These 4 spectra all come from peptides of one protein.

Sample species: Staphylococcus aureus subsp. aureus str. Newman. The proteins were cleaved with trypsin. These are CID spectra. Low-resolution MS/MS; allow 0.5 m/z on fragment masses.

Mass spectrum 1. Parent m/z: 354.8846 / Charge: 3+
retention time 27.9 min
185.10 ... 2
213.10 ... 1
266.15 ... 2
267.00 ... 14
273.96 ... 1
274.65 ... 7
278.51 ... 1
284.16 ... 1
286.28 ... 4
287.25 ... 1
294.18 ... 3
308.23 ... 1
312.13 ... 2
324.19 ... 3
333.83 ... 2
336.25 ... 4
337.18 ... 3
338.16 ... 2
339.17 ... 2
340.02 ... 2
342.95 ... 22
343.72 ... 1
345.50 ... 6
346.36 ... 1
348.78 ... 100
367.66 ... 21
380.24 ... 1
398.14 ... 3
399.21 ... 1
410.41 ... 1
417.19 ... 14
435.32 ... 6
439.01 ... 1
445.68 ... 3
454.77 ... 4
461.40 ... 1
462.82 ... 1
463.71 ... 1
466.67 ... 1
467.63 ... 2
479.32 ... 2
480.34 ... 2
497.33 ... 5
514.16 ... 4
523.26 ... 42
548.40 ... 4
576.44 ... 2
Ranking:
1) QTVSVLNR(+10)K(+8) - high, 99%
Ions assigned: 435.32 is y3 | 548.40 is y4 | 274.65 is y4^2 | 324.19 is y5^2 | 367.66 is y6^2 | 454.77 is b8^2 | 417.19 is y7^2 or y3-H2O | 348.78 is precursor-H2O^3

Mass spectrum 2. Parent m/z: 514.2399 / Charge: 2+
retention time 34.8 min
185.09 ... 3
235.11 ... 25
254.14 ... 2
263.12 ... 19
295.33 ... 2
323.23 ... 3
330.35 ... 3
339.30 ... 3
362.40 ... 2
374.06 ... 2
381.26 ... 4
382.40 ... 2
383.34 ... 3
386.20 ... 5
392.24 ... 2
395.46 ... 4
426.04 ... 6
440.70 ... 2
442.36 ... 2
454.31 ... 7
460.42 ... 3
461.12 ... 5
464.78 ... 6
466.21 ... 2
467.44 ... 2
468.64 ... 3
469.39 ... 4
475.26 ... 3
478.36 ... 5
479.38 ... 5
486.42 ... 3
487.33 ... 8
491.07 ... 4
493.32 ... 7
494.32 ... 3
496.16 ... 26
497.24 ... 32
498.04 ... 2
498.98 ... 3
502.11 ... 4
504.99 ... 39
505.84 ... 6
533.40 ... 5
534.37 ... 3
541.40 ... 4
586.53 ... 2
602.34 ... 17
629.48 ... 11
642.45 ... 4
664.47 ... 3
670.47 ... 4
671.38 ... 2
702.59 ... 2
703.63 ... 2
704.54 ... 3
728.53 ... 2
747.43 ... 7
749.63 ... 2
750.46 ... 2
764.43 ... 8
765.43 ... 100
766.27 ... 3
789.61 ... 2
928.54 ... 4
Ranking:
1) VYYDTSNR(+10) - high, 99%
Ions assigned: 185.09 is y1 | 386.20 is y3 | 487.33 is y4 | 602.34 is y5 | 765.43 is y6 | 928.54 is y7 | 263.12 is b2 | 541.40 is b4 | 642.45 is b5 | 469.39 is y4-H2O | 747.43 is y6-H2O | 235.11 is a2 | 504.99 is precursor-H2O^2 | 766.27 is y6+i

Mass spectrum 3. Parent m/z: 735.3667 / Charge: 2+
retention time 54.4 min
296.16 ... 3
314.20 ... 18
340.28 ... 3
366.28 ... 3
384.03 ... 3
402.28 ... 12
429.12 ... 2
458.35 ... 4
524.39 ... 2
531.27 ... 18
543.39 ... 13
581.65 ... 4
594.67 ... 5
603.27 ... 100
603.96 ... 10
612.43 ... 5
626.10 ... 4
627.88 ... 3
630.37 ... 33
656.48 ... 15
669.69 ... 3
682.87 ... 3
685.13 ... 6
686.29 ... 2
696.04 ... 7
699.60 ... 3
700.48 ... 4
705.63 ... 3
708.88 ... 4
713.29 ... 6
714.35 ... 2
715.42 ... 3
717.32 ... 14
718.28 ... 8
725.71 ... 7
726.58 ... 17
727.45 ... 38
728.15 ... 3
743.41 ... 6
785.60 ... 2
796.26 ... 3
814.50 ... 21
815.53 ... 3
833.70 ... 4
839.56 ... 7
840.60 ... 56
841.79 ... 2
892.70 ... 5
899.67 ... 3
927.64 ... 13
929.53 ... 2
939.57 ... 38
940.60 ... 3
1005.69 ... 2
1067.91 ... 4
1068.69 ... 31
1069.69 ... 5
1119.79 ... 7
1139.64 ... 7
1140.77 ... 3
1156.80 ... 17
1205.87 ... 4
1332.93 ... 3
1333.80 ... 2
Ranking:
1) TYHEVIAINDER(+10) - high, 99%
Ions assigned: 314.20 is y2 | 429.12 is y3 | 543.39 is y4 | 656.48 is y5 | 727.45 is y6 | 840.60 is y7 | 939.57 is y8 | 1068.69 is y9 | 603.27 is y10^2 | 402.28 is b3 | 531.27 is b4 | 630.37 is b5 | 743.41 is b6 | 814.50 is b7 | 927.64 is b8 | 1156.80 is b10 | 296.16 is y2-H2O | 612.43 is b5-H2O | 1139.64 is b10-NH3 | 715.42 is a6 | 726.58 is precursor-H2O^2 | 815.53 is b7+i | 841.79 is y7+i | 940.60 is y8+i | 1069.69 is y9+i | 1140.77 is b10-NH3+i

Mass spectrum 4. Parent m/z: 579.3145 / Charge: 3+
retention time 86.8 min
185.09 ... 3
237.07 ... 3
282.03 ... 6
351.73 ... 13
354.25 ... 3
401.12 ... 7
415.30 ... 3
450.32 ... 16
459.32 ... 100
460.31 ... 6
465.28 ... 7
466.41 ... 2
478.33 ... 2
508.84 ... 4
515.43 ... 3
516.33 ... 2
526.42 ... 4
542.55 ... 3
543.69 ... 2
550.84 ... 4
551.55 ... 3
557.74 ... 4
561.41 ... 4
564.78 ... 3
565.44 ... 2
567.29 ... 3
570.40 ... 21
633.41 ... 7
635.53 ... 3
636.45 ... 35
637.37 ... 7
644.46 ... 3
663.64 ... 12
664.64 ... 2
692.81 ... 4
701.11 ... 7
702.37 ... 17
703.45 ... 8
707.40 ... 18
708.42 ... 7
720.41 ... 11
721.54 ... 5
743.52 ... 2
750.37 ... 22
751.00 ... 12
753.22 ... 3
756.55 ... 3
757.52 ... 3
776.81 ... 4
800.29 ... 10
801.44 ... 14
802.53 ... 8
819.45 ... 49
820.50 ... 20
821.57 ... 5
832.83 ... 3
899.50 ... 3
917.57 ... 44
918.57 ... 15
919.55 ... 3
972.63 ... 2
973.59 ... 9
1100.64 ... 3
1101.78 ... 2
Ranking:
1) HVDLPASVPLAWGAHR(+10) - high, 99%
Ions assigned: 185.09 is y1 | 450.32 is y4 | 707.40 is y6 | 354.25 is y6^2 | 820.50 is y7 | 917.57 is y8 | 508.84 is y9^2 | 750.37 is y14^2 | 800.29 is y15^2 | 465.28 is b4 | 633.41 is b6 | 720.41 is b7 | 819.45 is b8 | 515.43 is b10^2 | 1100.64 is b11 | 550.84 is b11^2 | 702.37 is b7-H2O | 351.73 is b7-H2O^2 | 801.44 is b8-H2O | 663.64 is b13-H2O^2 | 636.45 is y5 or y12^2 | 466.41 is b4+i | 703.45 is b7-H2O+i | 708.42 is y6+i | 721.54 is b7+i | 821.57 is y7+i | 918.57 is y8+i | 1101.78 is b11+i

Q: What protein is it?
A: Coenzyme A disulfide reductase (cdr, A6QFI1).

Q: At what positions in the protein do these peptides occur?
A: TYHEVIAINDER (77-88), QTVSVLNRK (89-97), HVDLPASVPLAWGAHR (285-300), VYYDTSNR (372-379).

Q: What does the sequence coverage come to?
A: Out of 438 residues, 45; that is 10%.